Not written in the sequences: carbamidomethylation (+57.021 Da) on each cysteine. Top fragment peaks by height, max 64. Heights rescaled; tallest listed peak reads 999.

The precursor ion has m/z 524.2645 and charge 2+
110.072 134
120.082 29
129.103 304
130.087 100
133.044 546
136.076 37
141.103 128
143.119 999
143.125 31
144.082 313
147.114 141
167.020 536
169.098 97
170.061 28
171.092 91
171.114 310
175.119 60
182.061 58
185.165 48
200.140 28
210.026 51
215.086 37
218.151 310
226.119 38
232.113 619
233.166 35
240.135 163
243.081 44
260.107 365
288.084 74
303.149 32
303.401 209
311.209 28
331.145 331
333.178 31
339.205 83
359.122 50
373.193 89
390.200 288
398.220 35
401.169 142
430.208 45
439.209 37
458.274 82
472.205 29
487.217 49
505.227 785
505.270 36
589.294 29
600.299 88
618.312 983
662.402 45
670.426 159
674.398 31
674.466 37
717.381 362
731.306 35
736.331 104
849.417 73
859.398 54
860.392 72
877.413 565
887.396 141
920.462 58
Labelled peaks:
y1-18: 129.103
y1-17: 130.087
immonium C(cam): 133.044
a2: 143.119
y1: 147.114
b2: 171.114
y2-18: 200.140
y2: 218.151
internal VC-28: 232.113
internal VC: 260.107
internal N(+0.98)GD: 288.084
a3: 303.149
b3: 331.145
y3: 333.178
internal N(+0.98)GDA: 359.122
internal CVI: 373.193
y4: 390.200
internal IN(+0.98)GD: 401.169
y8(2+): 439.209
y5-18: 487.217
y5: 505.227
y6-18: 600.299
y6: 618.312
y7: 717.381
y8-18: 859.398
y8-17: 860.392
y8: 877.413
Hits:
- AVCVIN(+0.98)GDAK (0.99)
Modified residues: deamidation on N6
Bond coverage: 8 of 9
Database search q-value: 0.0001
Source protein: Superoxide dismutase [Cu-Zn] (Sod1, P61851)
Observed mass: 1046.514 Da
Stretches of unproven order: A1-V2

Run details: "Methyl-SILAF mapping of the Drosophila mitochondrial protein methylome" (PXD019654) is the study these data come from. The biological source of the sample is Drosophila melanogaster. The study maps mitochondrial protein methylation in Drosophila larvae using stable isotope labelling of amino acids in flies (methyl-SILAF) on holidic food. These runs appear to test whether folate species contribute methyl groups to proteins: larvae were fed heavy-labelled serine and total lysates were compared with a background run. The protein sample was treated with trypsin for digestion. Frag. method: HCD.